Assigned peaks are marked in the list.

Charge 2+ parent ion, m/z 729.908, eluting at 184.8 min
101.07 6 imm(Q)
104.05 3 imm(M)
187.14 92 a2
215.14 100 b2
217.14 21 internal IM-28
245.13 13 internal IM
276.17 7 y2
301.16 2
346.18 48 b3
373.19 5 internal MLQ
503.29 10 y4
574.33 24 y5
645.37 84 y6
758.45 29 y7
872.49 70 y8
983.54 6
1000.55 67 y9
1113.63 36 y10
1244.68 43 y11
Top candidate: TIMLQNIAANITR
Reliability: 0.99
Alternative assignments: none found
Mods: none
Monoisotopic mass: 1457.8024 Da
Bonds covered: 9 of 12
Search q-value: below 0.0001
Source protein: Transcription termination factor Rho (rho, Q88CG7)
Species: Pseudomonas putida
Measured neutral mass: 1457.801 Da

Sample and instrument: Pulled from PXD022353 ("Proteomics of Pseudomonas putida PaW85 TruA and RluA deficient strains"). Sample source (organism): Pseudomonas putida KT2440. Conditions of this sample: strain: PaW85 (KT2440 isogenic); material: whole cells; genotype: rluA deletion; medium: M9 glucose + casamino acids; time: mid-log phase. The proteins had been digested by trypsin. Analysis was carried out on LTQ Orbitrap XL.